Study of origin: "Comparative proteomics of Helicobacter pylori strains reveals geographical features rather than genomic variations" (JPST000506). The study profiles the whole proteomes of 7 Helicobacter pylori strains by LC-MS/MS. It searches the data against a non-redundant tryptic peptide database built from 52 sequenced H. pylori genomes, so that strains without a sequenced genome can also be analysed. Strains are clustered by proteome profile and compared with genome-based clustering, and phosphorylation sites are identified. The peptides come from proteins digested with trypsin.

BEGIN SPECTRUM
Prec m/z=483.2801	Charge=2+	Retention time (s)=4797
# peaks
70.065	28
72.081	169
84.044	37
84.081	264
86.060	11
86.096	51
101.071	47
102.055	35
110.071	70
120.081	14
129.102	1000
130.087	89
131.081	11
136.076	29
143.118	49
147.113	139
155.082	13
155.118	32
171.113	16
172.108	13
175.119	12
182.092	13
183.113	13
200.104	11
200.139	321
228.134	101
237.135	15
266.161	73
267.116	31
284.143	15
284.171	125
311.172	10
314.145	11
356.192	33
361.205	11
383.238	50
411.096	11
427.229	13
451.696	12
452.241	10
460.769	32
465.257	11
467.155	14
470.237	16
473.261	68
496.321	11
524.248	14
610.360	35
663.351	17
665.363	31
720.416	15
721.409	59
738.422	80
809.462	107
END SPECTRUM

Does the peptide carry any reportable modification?
Yes. On the peptide: carbamidomethylation on the N-terminus.

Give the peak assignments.
mz,ion
129.10,a1
200.14,a2
84.08,imm. K-NH3
72.08,imm. V
147.11,y1
284.17,y2
809.46,y7
228.13,b2
130.09,y1-NH3
738.42,y6
266.16,y2-H2O
110.07,imm. H
721.41,y6-NH3
86.10,imm. L/I
383.24,y3
101.07,imm. Q
84.04,imm. Q-NH3
610.36,y5
356.19,b3
665.36,b6-NH3
470.24,b4
237.14,internal-VH
172.11,internal-AQ-CO
427.23,internal-AQNI
361.21,y6-NH3²⁺
314.15,internal-AQN
200.10,internal-AQ
496.32,y4

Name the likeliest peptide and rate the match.
[Carbamidomethyl]-VAQNIVHK
P(correct): 90%

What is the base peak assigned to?
Identity of m/z 129.102: a1 - the first residue (V), charge 1+, minus CO.

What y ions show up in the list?
y1, y2, y3, y4, y5, y6 and y7.

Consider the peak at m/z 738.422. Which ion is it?
For m/z 738.422, the assignment is y6: the last 6 residues (QNIVHK), charge 1+.